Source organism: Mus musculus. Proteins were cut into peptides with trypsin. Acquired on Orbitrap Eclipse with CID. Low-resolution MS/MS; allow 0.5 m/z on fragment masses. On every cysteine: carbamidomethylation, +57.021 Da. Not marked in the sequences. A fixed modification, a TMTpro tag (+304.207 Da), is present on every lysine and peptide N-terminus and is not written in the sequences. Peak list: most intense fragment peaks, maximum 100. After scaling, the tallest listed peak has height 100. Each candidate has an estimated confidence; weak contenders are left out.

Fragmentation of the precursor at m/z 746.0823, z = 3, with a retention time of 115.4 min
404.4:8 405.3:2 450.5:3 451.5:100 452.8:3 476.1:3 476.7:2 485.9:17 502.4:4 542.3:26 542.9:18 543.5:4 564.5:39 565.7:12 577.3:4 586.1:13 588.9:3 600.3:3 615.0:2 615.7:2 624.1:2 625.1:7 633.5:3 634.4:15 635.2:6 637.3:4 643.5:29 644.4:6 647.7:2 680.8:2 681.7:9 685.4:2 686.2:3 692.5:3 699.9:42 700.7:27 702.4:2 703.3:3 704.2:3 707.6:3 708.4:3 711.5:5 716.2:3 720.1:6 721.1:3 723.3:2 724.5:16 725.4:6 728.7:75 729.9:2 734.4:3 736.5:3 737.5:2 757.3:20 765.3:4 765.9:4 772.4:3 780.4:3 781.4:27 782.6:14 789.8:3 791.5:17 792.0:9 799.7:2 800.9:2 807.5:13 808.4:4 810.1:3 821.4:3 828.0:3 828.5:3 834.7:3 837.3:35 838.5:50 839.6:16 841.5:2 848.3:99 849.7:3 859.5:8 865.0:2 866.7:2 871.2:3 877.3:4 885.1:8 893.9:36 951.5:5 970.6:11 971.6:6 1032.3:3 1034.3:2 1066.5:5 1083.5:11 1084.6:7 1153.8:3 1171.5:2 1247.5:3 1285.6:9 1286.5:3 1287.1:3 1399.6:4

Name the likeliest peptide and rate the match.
{"VFANAYLSDLGGCIK": 0.99}

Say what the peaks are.
451.5 -> y1+, 564.5 -> y2+, 724.5 -> y3+, 781.4 -> y4+, 838.5 -> y5+, 951.5 -> y6+, 404.4 -> b1+, 736.5 -> b4+, 807.5 -> b5+, 970.6 -> b6+, 485.9 -> b6++, 1083.5 -> b7+, 542.3 -> b7++, 586.1 -> b8++, 1285.6 -> b9+, 643.5 -> b9++, 699.9 -> b10++, 728.7 -> b11++, 757.3 -> b12++, 837.3 -> b13++, 893.9 -> b14++, 405.3 -> b1+ isotope, 565.7 -> y2+ isotope, 725.4 -> y3+ isotope, 782.6 -> y4+ isotope, 808.4 -> b5+ isotope, 839.6 -> y5+ isotope, 971.6 -> b6+ isotope, 1084.6 -> b7+ isotope, 1286.5 -> b9+ isotope

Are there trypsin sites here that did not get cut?
The peptide contains none.